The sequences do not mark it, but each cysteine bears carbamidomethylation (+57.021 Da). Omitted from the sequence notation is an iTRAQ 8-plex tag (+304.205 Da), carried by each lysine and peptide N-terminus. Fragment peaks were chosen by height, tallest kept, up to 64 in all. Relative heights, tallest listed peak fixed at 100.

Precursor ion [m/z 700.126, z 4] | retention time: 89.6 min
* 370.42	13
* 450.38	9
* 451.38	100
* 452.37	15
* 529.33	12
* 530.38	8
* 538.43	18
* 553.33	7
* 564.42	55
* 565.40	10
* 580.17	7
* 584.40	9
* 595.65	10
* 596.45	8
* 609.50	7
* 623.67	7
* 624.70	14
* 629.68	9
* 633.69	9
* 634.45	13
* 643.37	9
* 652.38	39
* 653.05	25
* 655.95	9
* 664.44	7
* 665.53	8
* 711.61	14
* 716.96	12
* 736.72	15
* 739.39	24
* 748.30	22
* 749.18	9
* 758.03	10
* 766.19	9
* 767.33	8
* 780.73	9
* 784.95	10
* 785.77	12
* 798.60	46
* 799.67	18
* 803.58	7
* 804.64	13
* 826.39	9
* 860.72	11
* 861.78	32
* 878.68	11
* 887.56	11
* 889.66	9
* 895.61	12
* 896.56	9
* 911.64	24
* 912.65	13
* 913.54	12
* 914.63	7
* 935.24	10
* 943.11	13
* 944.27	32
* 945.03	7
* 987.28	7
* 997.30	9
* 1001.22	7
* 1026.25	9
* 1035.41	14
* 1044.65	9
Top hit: TM(+15.99)ADSSYNLEVQNILSFLK
Certainty: near certain
Other possibilities: none close
Explained intensity: 51%
Neutral mass: 2796.475 Da
Labelled peaks: 451.38 is y1 | 452.37 is y1 13C | 553.33 is b2 | 564.42 is y2 | 565.40 is y2 13C | 652.38 is b9^2+ | 711.61 is y3 | 716.96 is b10^2+ | 739.39 is b4 | 798.60 is y4 | 799.67 is y4 13C | 804.64 is y11^2+ | 826.39 is b5 | 861.78 is y12^2+ | 887.56 is b13^2+ | 911.64 is y5 | 912.65 is y5 13C | 943.11 is y13^2+ | 944.27 is b14^2+

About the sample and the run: The biological material was derived from Rattus rattus. Recorded for this sample: material: INS-1E insulinoma cells; strain: INS-1E. enzyme=trypsin. Instrument and fragmentation method: LTQ Orbitrap Velos, CID. Fragment tolerance: 0.5 m/z.